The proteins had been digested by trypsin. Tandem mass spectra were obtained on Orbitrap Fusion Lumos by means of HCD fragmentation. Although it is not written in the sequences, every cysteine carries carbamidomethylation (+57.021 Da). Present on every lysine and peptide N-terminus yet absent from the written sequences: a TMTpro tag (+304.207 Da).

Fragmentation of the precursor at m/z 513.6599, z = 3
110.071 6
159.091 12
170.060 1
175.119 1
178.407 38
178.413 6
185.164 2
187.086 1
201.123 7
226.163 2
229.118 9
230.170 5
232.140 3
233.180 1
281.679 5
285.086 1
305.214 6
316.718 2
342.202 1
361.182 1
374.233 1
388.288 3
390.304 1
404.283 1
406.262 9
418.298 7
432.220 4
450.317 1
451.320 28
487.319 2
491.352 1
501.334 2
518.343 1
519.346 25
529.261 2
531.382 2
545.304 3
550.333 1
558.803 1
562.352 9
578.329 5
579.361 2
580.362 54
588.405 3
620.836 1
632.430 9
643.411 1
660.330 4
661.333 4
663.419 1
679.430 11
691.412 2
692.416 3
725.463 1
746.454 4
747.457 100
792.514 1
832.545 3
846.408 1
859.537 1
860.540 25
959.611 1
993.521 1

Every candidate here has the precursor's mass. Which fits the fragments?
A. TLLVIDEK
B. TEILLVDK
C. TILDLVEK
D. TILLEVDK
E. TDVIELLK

Answer C: TILDLVEK.

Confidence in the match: very high
Peak labels:
ion	m/z
y1	451.320
y1^2+	226.163
y2	580.362
y3	679.430
y4	792.514
b1	406.262
b2	519.346
b3	632.430
b4	747.457
b5	860.540
b6	959.611
y2-H2O	562.352
y2-H2O^2+	281.679
b2-H2O	501.334
a2	491.352
a5	832.545
internal LD-CO	201.123
internal LD	229.118
internal ILD	342.202
intact tag	305.214